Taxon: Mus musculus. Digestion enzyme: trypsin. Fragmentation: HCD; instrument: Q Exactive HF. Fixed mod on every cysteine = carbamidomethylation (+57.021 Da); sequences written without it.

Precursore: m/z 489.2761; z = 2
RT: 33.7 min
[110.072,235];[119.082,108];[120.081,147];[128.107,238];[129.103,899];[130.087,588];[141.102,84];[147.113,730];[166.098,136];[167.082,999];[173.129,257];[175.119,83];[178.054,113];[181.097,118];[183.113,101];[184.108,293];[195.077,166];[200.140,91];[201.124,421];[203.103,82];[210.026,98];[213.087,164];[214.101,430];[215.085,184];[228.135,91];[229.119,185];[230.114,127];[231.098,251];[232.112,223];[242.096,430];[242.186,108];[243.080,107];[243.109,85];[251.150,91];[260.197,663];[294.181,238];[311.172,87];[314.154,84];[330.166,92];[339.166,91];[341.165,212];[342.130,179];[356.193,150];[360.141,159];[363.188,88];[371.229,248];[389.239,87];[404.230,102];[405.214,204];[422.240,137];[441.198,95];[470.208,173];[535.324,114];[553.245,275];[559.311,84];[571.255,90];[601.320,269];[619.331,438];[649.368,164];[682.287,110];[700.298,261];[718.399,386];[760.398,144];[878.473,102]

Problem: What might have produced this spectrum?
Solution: {"VTQNIQFK": 0.99}

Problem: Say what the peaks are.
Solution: 120.081 is F immonium, 129.103 is y1-H2O, 130.087 is y1-NH3, 147.113 is y1, 173.129 is a2, 183.113 is b2-H2O, 201.124 is b2, 294.181 is y2, 311.172 is b3-H2O, 356.193 is QNI internal, 404.230 is y3-H2O, 405.214 is y3-NH3, 422.240 is y3, 535.324 is y4, 649.368 is y5, 760.398 is y6-NH3, 878.473 is y7

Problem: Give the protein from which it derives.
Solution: Stabilizer of axonemal microtubules 2 (Saxo2, Q8BQB6), residues 202 to 209.

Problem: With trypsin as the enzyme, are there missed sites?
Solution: No site was missed.